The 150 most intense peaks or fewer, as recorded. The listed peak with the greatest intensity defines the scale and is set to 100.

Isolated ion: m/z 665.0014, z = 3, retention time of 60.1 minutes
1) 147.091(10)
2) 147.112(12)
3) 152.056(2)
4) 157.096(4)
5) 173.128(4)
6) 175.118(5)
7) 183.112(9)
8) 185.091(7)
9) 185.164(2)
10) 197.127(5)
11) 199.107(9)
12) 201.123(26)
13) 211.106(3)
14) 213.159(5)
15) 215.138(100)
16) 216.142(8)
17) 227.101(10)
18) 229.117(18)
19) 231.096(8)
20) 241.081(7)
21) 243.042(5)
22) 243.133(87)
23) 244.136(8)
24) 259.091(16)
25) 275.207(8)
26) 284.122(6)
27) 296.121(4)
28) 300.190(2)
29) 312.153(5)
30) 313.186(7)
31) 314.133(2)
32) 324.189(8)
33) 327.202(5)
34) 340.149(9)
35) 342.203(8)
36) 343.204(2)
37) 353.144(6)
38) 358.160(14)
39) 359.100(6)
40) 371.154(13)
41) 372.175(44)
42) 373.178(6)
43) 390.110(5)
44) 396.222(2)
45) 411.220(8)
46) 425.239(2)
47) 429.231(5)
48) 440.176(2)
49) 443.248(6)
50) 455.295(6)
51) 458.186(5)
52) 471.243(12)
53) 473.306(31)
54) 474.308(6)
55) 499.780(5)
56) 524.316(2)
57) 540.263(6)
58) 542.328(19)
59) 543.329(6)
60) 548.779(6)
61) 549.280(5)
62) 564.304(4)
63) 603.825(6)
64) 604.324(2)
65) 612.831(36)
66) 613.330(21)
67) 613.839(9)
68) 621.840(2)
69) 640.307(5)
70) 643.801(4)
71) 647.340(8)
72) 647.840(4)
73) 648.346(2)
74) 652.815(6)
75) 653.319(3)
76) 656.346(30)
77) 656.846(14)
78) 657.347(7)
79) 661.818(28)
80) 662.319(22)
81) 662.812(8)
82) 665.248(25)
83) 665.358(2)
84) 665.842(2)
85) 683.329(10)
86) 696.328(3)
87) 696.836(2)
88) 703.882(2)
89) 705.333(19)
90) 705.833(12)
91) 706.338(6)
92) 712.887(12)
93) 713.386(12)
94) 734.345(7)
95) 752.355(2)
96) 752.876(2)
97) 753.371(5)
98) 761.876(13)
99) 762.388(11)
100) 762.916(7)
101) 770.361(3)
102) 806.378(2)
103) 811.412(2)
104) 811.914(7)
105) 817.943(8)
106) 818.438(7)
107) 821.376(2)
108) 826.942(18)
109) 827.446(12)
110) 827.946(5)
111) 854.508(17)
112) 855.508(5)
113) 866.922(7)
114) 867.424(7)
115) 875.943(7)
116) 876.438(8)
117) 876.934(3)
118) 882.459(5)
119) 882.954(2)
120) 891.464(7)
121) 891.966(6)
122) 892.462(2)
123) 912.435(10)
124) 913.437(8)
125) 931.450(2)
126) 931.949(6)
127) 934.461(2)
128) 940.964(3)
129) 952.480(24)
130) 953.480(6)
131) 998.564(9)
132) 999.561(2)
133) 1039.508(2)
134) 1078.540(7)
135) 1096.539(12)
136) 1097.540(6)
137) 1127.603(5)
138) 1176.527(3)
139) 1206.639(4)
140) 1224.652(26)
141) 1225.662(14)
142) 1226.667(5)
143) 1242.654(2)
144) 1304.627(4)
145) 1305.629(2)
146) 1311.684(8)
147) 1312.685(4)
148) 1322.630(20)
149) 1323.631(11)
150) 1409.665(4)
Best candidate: IEEVLSPEGSPSKS(ph)PTKK (confident)
PTMs: phosphorylation on S14
Elemental formula: C83H142N21O33P
Intensity explained: 78%
Measured neutral mass: 1991.982 Da
Order taken from the database: I1-E2, P7-E8, P11-K13, P15-T16
Annotated peaks: 147.11 = y1; 157.10 = internal SP-CO; 173.13 = internal LS-CO; 183.11 = internal LS-H2O; 185.09 = internal SP; 185.16 = internal VL-CO; 199.11 = internal PT; 201.12 = internal LS; 211.11 = internal EV-H2O; 213.16 = internal VL; 215.14 = a2; 216.14 = a2+i; 227.10 = internal PE; 229.12 = internal EV; 231.10 = internal EE-CO; 241.08 = internal EE-H2O; 243.13 = b2; 244.14 = b2+i; 259.09 = internal EE; 275.21 = y2; 284.12 = internal PEG; 296.12 = internal SPE-H2O; 300.19 = internal VLS; 313.19 = internal PSK; 314.13 = internal SPE; 324.19 = internal EVL-H2O; 327.20 = internal PTK; 340.15 = internal EEV-H2O; 342.20 = internal EVL; 343.20 = internal EVL+i; 358.16 = internal EEV; 371.15 = internal SPEG; 372.18 = b3; 373.18 = b3+i; 429.23 = internal EVLS; 443.25 = a4; 455.30 = y4-H2O; 471.24 = b4; 473.31 = y4; 474.31 = y4+i; 499.78 = y10-H3PO4^2; 540.26 = y10-NH3^2; 542.33 = y5-H3PO4; 543.33 = y5-H3PO4+i; 564.30 = y11-H3PO4^2; 612.83 = y12-H3PO4^2; 613.33 = y12-H3PO4^2+i; 640.31 = y5; 652.82 = y12-H2O^2; 653.32 = y12-H2O^2+i; 656.35 = y13-H3PO4^2; 656.85 = y13-H3PO4^2+i; 657.35 = y13-H3PO4^2+2i; 661.82 = y12^2; 662.32 = y12^2+i; 696.33 = y13-H2O^2; 696.84 = y13-H2O^2+i; 705.33 = y13^2; 705.83 = y13^2+i; 706.34 = y13^2+2i; 712.89 = y14-H3PO4^2; 713.39 = y14-H3PO4^2+i; 752.88 = y14-H2O^2; 761.88 = y14^2; 811.41 = y15^2; 826.94 = y16-H3PO4^2; 827.45 = y16-H3PO4^2+i; 827.95 = y16-H3PO4^2+2i; 854.51 = y8-H3PO4; 855.51 = y8-H3PO4+i; 866.92 = y16-H2O^2; 867.42 = y16-H2O^2+i; 891.46 = y17-H3PO4^2; 891.97 = y17-H3PO4^2+i; 892.46 = y17-H3PO4^2+2i; 931.45 = y17-H2O^2; 952.48 = y8; 953.48 = y8+i; 998.56 = y10-H3PO4; 999.56 = y10-H3PO4+i; 1039.51 = y9; 1096.54 = y10; 1097.54 = y10+i; 1127.60 = y11-H3PO4; 1224.65 = y12-H3PO4; 1225.66 = y12-H3PO4+i; 1226.67 = y12-H3PO4+2i; 1304.63 = y12-H2O; 1305.63 = y12-H2O+i; 1311.68 = y13-H3PO4; 1312.69 = y13-H3PO4+i; 1322.63 = y12; 1323.63 = y12+i; 1409.67 = y13

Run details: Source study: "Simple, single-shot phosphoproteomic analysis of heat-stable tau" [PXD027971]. Species listed for the study: Macaca mulatta and Rattus norvegicus. Experimental condition: material: dorsolateral prefrontal cortex; time: 19.5 years of age; age group: aged, low tau phosphorylation; extract: heat-stable fraction, TiO2 phosphopeptide enrichment. Protein digestion was performed with trypsin. MS instrument: Q Exactive.